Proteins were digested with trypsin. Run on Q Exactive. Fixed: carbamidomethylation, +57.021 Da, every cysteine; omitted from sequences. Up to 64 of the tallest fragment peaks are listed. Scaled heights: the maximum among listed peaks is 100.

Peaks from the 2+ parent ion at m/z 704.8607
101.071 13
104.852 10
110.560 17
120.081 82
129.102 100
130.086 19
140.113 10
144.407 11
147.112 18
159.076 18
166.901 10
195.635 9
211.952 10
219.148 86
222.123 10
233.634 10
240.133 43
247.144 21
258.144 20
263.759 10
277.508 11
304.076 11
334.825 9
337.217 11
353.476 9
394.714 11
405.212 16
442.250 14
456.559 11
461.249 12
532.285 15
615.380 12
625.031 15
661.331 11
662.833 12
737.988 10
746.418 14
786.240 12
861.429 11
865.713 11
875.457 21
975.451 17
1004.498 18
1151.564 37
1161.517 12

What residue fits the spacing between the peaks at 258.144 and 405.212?
For a gap of 147.068, the match is phenylalanine (F), with residue mass 147.068.

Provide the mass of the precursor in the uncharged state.
First m/z − 1.00728, then × 2: 1407.707 Da.

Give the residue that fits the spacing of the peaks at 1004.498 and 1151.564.
Observed difference: 147.066. Matching residue: phenylalanine (F). Residue mass: 147.068.

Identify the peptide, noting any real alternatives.
EKFEEMIQQVK
ID confidence: almost certain, 99%
Runners-up: -

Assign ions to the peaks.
[(147.112, "y1"), (615.380, "y5"), (746.418, "y6"), (875.457, "y7"), (1004.498, "y8"), (1151.564, "y9"), (258.144, "b2"), (405.212, "b3"), (129.102, "y1-H2O"), (130.086, "y1-NH3"), (240.133, "b2-H2O"), (101.071, "imm(Q)"), (120.081, "imm(F)")]
Likely co-fragmented peptide: VFNADAQEAWQK (2+, m/z 703.84): b2 247.144, y3 461.249, y4 532.285, y5 661.331, y8 975.451